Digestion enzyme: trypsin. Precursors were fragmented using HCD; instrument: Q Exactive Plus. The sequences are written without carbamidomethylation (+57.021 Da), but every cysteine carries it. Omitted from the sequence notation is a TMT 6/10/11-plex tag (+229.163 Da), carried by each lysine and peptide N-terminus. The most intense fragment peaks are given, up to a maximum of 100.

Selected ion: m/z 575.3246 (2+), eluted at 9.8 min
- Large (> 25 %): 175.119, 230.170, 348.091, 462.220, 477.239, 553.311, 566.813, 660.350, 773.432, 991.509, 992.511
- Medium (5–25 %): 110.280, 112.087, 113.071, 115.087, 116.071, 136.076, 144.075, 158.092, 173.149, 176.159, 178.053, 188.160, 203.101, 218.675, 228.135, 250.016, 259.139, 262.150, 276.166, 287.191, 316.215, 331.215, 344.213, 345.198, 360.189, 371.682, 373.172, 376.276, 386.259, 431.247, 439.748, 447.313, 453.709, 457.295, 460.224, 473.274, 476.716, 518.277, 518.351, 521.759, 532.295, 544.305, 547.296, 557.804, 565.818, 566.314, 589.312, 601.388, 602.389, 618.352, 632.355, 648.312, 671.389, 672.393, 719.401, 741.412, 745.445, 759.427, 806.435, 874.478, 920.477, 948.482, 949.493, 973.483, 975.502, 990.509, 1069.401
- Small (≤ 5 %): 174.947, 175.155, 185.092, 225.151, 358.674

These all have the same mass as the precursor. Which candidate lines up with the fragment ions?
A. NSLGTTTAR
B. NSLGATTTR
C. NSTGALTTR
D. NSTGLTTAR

Which one? C, NSTGALTTR. b and y ions matched: 5 for A, 9 for B, 12 for C and 8 for D.

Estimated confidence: 99%
Annotated peaks: 112.09 = R-NH3 immonium; 158.09 = y1-NH3; 175.12 = y1; 230.17 = intact tag; 259.14 = y2-NH3; 276.17 = y2; 316.22 = a1; 344.21 = b1; 360.19 = y3-NH3; 431.25 = b2; 473.27 = y4-NH3; 532.30 = b3; 544.31 = y5-NH3; 566.31 = precursor-H2O^2; 566.81 = precursor-NH3^2; 589.31 = b4; 618.35 = y6; 632.36 = a5; 660.35 = b5; 719.40 = y7; 773.43 = b6; 806.44 = y8; 874.48 = b7